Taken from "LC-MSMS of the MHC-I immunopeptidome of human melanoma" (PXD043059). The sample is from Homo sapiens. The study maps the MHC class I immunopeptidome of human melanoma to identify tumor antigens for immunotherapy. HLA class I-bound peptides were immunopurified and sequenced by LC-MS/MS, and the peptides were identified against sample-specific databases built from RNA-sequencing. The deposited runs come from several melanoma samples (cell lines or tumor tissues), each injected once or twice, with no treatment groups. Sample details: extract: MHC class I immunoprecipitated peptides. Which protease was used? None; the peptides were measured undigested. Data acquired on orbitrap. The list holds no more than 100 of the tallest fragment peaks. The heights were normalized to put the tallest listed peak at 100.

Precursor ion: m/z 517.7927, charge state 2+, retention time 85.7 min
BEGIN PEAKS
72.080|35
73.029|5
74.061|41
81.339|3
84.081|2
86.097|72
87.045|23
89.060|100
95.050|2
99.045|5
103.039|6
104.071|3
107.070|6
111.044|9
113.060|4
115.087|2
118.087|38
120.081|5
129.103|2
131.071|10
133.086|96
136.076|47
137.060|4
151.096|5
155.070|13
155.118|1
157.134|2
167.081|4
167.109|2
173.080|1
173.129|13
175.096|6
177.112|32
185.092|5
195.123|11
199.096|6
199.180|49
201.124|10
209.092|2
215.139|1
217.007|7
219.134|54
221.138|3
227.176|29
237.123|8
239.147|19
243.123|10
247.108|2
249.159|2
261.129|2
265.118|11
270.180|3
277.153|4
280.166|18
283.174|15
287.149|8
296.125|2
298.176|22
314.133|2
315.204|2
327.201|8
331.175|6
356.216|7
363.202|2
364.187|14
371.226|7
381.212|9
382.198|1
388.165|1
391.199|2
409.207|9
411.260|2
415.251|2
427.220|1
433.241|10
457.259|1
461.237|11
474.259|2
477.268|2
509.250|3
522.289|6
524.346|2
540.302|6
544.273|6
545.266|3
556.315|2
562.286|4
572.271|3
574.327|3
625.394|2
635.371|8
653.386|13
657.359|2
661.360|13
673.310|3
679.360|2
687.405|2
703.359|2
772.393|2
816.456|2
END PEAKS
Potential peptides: {"ILEPSLYTV": "98%"}
Modified residues: none
Theoretical neutral mass: 1033.5696 Da
Matched intensity: 47%
Cleavages seen: 6 of 8
Protein match: Coatomer subunit zeta-1 (COPZ1, P61923)
Location: 5-13
Organism: Homo sapiens
Observed mass: 1033.571 Da
Order not fixed by the main ion series: P4-S5
Ions assigned:
- 86.097: imm. L/I
- 219.134: y2
- 199.180: a2
- 136.076: imm. Y
- 74.061: imm. T
- 118.087: y1
- 72.080: imm. V
- 227.176: b2
- 298.176: PSL internal
- 280.166: PSL-H2O internal
- 364.187: y3-H2O
- 653.386: b6
- 661.360: y6-H2O
- 461.237: PSLY internal
- 201.124: y2-H2O
- 635.371: b6-H2O
- 356.216: b3
- 540.302: b5
- 522.289: b5-H2O
- 562.286: PSLYT internal
- 816.456: b7
- 477.268: y4-H2O
- 296.125: EPS-H2O internal
- 625.394: a6
- 314.133: EPS internal
- 679.360: y6
- 382.198: y3
- 427.220: LEPS internal